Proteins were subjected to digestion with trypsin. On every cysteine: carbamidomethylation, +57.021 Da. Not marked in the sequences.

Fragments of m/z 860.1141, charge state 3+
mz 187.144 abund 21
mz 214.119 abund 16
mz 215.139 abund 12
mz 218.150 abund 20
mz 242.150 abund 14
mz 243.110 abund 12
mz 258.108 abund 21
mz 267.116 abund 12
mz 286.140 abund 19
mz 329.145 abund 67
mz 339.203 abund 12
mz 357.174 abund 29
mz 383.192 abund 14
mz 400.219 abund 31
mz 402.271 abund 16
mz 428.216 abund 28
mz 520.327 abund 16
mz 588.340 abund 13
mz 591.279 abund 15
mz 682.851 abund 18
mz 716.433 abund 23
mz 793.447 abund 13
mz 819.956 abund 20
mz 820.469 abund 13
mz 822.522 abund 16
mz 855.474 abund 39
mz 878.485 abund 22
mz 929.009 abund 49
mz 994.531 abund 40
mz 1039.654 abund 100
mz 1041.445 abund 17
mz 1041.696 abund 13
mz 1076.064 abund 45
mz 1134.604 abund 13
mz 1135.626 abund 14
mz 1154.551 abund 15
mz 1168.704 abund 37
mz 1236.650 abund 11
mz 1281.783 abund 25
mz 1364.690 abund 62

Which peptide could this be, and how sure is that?
- AAADVYMFANDQLEPLIKAN(+0.98)AIAK (near certain)

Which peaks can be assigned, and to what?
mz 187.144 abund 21 ?
mz 214.119 abund 16 b3
mz 215.139 abund 12 ?
mz 218.150 abund 20 y2
mz 242.150 abund 14 internal QL
mz 243.110 abund 12 ?
mz 258.108 abund 21 internal AAD
mz 267.116 abund 12 ?
mz 286.140 abund 19 internal ADV
mz 329.145 abund 67 b4
mz 339.203 abund 12 ?
mz 357.174 abund 29 ?
mz 383.192 abund 14 ?
mz 400.219 abund 31 a5
mz 402.271 abund 16 y4
mz 428.216 abund 28 b5
mz 520.327 abund 16 y10²⁺
mz 588.340 abund 13 y6
mz 591.279 abund 15 b6
mz 682.851 abund 18 ?
mz 716.433 abund 23 y7
mz 793.447 abund 13 ?
mz 819.956 abund 20 y15²⁺
mz 820.469 abund 13 ?
mz 822.522 abund 16 ?
mz 855.474 abund 39 y16²⁺
mz 878.485 abund 22 ?
mz 929.009 abund 49 y17²⁺
mz 994.531 abund 40 y18²⁺
mz 1039.654 abund 100 y10
mz 1041.445 abund 17 ?
mz 1041.696 abund 13 ?
mz 1076.064 abund 45 y19²⁺
mz 1134.604 abund 13 ?
mz 1135.626 abund 14 ?
mz 1154.551 abund 15 ?
mz 1168.704 abund 37 y11
mz 1236.650 abund 11 ?
mz 1281.783 abund 25 y12
mz 1364.690 abund 62 ?